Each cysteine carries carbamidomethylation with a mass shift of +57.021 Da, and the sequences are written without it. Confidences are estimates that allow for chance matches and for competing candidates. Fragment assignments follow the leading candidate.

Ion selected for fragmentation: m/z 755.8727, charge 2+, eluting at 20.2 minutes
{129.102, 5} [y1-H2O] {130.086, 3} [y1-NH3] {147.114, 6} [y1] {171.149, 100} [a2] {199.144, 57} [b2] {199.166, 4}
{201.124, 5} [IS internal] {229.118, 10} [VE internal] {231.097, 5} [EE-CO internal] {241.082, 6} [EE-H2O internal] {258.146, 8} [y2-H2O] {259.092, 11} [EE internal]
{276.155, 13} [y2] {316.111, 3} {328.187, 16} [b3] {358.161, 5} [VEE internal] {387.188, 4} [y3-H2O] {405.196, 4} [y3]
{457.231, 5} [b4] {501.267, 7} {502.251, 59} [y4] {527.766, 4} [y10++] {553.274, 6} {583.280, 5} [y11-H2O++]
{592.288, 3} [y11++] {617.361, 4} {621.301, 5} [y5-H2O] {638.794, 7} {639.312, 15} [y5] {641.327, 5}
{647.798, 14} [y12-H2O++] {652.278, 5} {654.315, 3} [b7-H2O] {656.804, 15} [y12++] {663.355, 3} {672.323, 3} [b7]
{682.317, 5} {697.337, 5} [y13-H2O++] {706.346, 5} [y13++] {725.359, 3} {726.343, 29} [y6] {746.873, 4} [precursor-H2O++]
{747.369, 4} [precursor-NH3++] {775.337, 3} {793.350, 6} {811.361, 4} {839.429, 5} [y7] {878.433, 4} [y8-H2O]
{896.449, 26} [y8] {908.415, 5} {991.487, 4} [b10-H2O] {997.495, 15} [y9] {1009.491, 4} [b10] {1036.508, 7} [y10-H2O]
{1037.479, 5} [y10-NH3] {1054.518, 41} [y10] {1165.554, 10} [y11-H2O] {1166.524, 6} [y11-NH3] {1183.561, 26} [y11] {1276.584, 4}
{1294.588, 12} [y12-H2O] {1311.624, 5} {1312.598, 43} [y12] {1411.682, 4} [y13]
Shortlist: {"VVEEGTGISHPQ(+0.98)EK": "firm, 99%"}
Chemical formula: C64H103N17O25 | Monoisotopic mass: 1509.7311 Da | Cleavages seen: 13 of 13 | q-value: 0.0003 | Precursor neutral mass: 1509.731 Da | Residues the ladder does not order: none

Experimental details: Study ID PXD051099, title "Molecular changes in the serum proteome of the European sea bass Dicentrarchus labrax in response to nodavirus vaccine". Sample from Dicentrarchus labrax. Sample conditions: material: blood serum. The proteins were cleaved with trypsin. Instrument = Orbitrap Exploris 480.